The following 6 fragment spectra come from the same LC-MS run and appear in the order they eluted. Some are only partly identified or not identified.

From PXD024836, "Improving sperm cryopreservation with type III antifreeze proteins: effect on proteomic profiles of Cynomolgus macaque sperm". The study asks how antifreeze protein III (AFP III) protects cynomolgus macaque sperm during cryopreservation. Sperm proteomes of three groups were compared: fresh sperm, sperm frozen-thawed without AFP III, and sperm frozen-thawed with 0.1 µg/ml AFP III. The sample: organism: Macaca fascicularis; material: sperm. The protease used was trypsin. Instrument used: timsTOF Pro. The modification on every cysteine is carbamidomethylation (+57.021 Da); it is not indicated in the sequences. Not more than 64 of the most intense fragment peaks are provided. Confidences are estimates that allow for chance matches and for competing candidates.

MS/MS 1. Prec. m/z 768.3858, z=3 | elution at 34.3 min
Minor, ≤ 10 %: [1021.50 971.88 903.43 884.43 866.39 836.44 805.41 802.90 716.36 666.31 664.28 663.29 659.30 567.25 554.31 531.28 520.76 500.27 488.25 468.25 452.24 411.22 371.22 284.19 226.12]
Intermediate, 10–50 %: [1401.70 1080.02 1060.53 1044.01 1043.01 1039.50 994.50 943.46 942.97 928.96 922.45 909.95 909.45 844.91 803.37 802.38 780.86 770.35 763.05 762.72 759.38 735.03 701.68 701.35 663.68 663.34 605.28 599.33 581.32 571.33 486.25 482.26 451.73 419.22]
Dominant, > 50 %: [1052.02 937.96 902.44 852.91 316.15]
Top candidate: TVDLGLTGN[Deamidated]HGVVHPSLADSANK [98%]
Cleavages seen: 12 of 22; Order not fixed by the main ion series: T1-V2, G8-N9, H10-V13, S16-L17, A18-D19, S20-K23
Labelled peaks: [(419.22, "y(4)"), (605.28, "y(6) +AD"), (805.41, "y(8) +SL"), (902.44, "y(9) +P"), (451.73, "y(9)^2+"), (1039.50, "y(10) +H"), (716.36, "y(14)^2+"), (802.38, "y(16)^2+ +GN[Deamidated]"), (852.91, "y(17)^2+ +T"), (909.45, "y(18)^2+ +L"), (937.96, "y(19)^2+ +G"), (994.50, "y(20)^2+ +L"), (663.34, "y(20)^3+"), (1052.02, "y(21)^2+ +D"), (701.68, "y(21)^3+"), (316.15, "b(3) +TVD"), (486.25, "b(5) +LG"), (599.33, "b(6) +L"), (1401.70, "b(14)"), (701.35, "b(14)^2+"), (942.97, "b(19)^2+"), (884.43, "y(9)-18"), (1021.50, "y(10)-18"), (928.96, "y(19)-18^2+"), (1043.01, "y(21)-18^2+"), (411.22, "b(4)-18"), (468.25, "b(5)-18"), (581.32, "b(6)-18"), (571.33, "a(6)"), (762.72, "prec-17^3+"), (284.19, "LGL internal"), (663.68, "y(20)^3+ isotope"), (763.05, "prec-17^3+ isotope"), (909.95, "y(18)^2+ isotope")]

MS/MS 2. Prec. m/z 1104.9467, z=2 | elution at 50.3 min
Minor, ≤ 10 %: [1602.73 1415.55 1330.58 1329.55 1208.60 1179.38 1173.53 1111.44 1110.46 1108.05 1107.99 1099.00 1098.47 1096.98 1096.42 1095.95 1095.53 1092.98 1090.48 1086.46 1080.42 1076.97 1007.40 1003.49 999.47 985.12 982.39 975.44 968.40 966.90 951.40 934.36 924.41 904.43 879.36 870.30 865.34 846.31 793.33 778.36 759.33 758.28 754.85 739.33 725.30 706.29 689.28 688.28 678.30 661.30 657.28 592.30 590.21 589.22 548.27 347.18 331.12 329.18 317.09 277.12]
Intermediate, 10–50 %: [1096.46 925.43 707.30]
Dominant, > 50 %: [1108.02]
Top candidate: EFTDNVSSAFEQ[Deamidated]DDFEEAK [30%] or none of these [70%]
Labelled peaks: [(982.39, "y(8)"), (1111.44, "y(9) +E"), (1329.55, "y(11) +AF"), (966.90, "y(17)^2+"), (277.12, "b(2) +EF"), (793.33, "b(7)"), (951.40, "b(9) +SA"), (1098.47, "b(10) +F"), (329.18, "y(3)-18"), (589.22, "b(5)-18"), (590.21, "b(5)-17"), (688.28, "b(6)-18"), (689.28, "b(6)-17"), (934.36, "b(9)-17"), (1095.95, "prec-18^2+"), (1096.46, "prec-17^2+")]

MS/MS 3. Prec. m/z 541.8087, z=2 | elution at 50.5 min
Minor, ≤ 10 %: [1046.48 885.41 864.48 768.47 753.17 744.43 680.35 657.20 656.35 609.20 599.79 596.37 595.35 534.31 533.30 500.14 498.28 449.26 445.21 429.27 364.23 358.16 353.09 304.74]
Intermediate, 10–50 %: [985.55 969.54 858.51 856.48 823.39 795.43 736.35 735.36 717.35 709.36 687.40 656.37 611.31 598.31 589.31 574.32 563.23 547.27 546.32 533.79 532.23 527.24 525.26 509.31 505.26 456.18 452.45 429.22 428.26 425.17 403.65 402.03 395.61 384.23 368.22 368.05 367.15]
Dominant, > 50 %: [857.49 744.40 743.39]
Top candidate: PQGILENAIK [35%] or none of these [65%]
Labelled peaks: [(574.32, "y(5)"), (687.40, "y(6) +L"), (985.55, "y(9) +QGI"), (509.31, "b(5)"), (735.36, "b(7)-17"), (533.30, "prec-17^2+")]

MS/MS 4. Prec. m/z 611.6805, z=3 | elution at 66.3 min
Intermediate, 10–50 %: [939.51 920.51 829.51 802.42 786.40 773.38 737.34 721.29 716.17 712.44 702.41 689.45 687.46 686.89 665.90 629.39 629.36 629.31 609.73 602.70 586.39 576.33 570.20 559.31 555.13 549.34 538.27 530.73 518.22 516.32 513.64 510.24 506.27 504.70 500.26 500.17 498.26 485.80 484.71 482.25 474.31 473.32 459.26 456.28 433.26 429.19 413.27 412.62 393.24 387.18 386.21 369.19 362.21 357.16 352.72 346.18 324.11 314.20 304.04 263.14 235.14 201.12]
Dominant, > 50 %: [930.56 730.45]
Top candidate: no confident match

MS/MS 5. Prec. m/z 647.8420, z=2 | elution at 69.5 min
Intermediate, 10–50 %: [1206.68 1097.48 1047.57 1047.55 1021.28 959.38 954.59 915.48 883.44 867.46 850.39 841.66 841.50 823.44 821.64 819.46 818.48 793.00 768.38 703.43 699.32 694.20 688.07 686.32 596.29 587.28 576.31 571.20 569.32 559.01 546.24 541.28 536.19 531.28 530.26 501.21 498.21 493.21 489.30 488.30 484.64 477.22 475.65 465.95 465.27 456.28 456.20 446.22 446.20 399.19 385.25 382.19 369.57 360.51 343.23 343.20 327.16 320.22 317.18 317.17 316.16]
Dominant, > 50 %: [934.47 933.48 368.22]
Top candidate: FTIDDTLQTLK [70%] or none of these [30%]
Labelled peaks: [(489.30, "y(4)"), (703.43, "y(6) +TL"), (818.48, "y(7) +D"), (933.48, "y(8) +D"), (343.23, "y(3)-18"), (915.48, "y(8)-18")]

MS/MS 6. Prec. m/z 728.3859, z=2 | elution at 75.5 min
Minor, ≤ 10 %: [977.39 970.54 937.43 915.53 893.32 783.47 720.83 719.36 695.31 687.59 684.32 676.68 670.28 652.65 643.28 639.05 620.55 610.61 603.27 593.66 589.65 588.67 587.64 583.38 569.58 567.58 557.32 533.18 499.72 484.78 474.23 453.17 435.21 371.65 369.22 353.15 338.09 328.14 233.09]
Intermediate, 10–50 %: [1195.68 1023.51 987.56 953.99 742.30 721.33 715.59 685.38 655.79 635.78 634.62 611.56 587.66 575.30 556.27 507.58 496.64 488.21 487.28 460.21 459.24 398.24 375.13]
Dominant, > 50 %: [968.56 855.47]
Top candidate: MENILGLNLPWR [85%] or none of these [15%]
Cleavages seen: 4 of 11; Order not fixed by the main ion series: M1-E2, G6-R12
Labelled peaks: [(855.47, "y(7)"), (968.56, "y(8) +L"), (484.78, "y(8)^2+"), (1195.68, "y(10) +NI"), (375.13, "b(3) +MEN"), (488.21, "b(4) +I"), (233.09, "a(2)"), (398.24, "NILG internal")]